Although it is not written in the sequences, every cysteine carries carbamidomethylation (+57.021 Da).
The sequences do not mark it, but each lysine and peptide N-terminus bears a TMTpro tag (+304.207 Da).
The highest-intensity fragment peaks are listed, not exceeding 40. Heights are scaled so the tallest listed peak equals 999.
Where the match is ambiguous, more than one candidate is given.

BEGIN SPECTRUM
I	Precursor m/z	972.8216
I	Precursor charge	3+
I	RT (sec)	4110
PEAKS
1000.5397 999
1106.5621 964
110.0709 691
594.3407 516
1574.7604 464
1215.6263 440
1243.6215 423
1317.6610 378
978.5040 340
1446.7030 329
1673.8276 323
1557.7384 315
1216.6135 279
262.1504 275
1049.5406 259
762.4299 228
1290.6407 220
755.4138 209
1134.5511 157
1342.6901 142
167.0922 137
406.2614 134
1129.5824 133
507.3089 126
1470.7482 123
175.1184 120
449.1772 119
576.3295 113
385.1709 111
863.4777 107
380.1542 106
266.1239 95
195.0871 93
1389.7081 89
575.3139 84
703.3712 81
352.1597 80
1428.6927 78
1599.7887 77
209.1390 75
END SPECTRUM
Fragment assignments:
175.1184	y1
262.1504	y2
575.3139	y5
703.3712	y6
1000.5397	y9
1129.5824	y10
1216.6135	y11
1317.6610	y12
1446.7030	y13
1574.7604	y14
1673.8276	y15
406.2614	b1
507.3089	b2
594.3407	b3
762.4299	b5
863.4777	b6
978.5040	b7
1049.5406	b8
1106.5621	b9
1243.6215	b10
1342.6901	b11
1470.7482	b12
1599.7887	b13
1428.6927	y13-H2O
1557.7384	y14-NH3
576.3295	b3-H2O
1215.6263	a10
167.0922	internal-GH-CO
195.0871	internal-GH
266.1239	internal-AGH
385.1709	internal-PATD
110.0709	immonium H
Assignment: TTSPATDAGHVQETSEPSLQALESR
Estimated confidence: very strong
Mass error: -0.1 ppm | Explained intensity: 89% | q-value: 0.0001 | Protein match: Aminoacyl tRNA synthase complex-interacting multifunctional protein 2 (Aimp2, Q8R010) | Observed mass: 2915.443 Da | Residues the ladder does not order: P4-A5, P17-L19, A21-E23

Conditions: Sample organism: Mus musculus. Conditions of this sample: material: chondrocytes; extract: total protein (unenriched); fraction: 11. Digestion was done with trypsin. For these measurements the instrument was Orbitrap Fusion Lumos.